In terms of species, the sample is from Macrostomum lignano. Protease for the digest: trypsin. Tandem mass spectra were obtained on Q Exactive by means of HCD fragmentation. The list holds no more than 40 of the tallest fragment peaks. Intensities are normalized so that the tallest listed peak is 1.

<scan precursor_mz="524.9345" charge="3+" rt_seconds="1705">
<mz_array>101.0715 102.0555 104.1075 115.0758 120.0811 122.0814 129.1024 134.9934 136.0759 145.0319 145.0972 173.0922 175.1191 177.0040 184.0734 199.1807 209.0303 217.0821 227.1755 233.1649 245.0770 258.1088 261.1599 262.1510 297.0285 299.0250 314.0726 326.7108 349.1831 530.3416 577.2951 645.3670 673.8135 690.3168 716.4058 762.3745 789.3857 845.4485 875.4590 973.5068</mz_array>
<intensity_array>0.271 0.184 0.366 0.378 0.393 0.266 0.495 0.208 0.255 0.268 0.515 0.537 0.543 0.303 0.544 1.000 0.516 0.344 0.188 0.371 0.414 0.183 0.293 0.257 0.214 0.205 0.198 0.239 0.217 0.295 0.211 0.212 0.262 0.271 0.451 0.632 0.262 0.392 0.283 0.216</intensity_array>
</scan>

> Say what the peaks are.
175.1191: y1
530.3416: y4
645.3670: y5
716.4058: y6
845.4485: y7
973.5068: y8
673.8135: y11++
227.1755: b2
199.1807: a2
101.0715: Q immonium
102.0555: E immonium

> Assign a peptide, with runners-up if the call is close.
1. LLDEEQEADNKLR	0.99

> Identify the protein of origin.
BRO1 domain-containing protein (BOX15_Mlig010709g2, A0A267E6Q0), residues 511 to 523; the same sequence is also encoded elsewhere (other genes: 1).

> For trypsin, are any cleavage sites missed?
Yes; the enzyme missed 1, after K11.

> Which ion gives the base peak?
What appears at m/z 199.1807 is a2, namely the first 2 residues (LL), charge 1+, minus CO.